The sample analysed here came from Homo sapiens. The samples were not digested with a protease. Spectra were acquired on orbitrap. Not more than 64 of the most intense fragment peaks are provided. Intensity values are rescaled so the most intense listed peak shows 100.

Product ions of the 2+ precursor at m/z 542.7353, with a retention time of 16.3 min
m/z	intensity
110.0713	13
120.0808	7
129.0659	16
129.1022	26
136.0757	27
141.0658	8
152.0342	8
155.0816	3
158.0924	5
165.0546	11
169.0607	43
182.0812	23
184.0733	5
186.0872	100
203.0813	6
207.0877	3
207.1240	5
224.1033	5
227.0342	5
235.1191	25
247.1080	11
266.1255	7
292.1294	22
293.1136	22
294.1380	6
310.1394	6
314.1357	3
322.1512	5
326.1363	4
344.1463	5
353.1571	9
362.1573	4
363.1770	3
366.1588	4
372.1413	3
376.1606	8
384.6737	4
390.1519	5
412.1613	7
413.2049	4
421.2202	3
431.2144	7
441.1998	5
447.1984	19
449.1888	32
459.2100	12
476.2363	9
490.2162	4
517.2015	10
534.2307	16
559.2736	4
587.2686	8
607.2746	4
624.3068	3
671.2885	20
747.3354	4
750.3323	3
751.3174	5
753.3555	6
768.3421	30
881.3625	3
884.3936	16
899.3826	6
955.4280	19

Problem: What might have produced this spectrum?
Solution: {"GQMPHSHQY": "very strong, 99%"}

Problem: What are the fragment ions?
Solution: 182.08 = y1, 310.14 = y2, 447.20 = y3, 534.23 = y4, 671.29 = y5, 768.34 = y6, 384.67 = y6²⁺, 899.38 = y7, 186.09 = b2, 292.13 = y2-H2O, 293.11 = y2-NH3, 517.20 = y4-NH3, 750.33 = y6-H2O, 751.32 = y6-NH3, 376.16 = y6-NH3²⁺, 169.06 = b2-NH3, 158.09 = a2, 207.12 = internal PH-CO, 235.12 = internal PH, 266.13 = internal HQ, 322.15 = internal PHS, 344.15 = internal HSH-H2O, 353.16 = internal SHQ, 362.16 = internal HSH, 366.16 = internal MPH, 459.21 = internal PHSH, 490.22 = internal HSHQ, 587.27 = internal PHSHQ, 110.07 = imm(H), 136.08 = imm(Y)

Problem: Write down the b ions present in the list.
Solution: b2.

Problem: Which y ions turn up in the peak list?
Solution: y1, y2, y3, y4, y5, y6 and y7.

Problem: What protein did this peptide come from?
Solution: Dual specificity tyrosine-phosphorylation-regulated kinase 1A (DYRK1A, Q13627), residues 32 to 40.